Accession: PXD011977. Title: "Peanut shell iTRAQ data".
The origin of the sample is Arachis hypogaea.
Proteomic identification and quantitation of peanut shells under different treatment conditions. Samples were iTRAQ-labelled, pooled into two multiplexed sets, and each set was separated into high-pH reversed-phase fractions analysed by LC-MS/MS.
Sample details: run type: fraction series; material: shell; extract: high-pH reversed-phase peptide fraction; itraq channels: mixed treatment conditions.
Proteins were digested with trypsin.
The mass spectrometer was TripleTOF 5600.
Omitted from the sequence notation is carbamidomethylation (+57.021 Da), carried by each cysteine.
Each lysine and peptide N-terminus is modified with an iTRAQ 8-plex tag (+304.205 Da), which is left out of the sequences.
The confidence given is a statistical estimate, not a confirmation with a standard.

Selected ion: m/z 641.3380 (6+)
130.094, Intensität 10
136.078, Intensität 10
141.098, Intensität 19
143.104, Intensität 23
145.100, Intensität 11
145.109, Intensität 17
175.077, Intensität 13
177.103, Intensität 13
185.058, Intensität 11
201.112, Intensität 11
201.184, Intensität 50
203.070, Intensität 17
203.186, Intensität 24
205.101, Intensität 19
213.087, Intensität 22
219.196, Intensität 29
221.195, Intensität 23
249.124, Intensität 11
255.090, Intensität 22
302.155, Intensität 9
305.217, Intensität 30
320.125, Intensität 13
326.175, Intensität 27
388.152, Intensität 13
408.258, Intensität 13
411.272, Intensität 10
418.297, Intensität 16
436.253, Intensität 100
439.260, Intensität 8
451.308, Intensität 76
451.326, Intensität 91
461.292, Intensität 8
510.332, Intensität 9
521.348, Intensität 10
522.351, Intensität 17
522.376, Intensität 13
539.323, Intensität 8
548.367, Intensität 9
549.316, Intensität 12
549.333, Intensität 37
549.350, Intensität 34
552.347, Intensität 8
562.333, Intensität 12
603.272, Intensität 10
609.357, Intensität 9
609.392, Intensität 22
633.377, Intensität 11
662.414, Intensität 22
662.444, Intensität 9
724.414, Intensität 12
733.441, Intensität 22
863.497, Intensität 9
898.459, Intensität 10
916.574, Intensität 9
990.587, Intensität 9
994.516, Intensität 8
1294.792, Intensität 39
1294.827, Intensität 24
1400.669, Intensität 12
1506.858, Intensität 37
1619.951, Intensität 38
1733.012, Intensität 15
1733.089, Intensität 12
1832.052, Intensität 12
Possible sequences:
#1 MILAEKPDLIVFTGDNIFGFDSSDSAK, probability 90%
Monoisotopic mass: 3842.0580 Da
Precursor error: -19.1 ppm
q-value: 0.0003
Species: Arachis hypogaea
Order not shown by the fragments: P7-D8, F12-D21
Ions assigned:
ion	m/z
a1	408.258
b1	436.253
y1	451.326
a2	521.348
y2	522.351
b2	549.333
y3	609.392
b3	662.414
y4	724.414
b4	733.441
y6	898.459
b11++	916.574
y22+++	994.516
b6	1294.792
b8	1506.858
b9	1619.951
b10	1733.012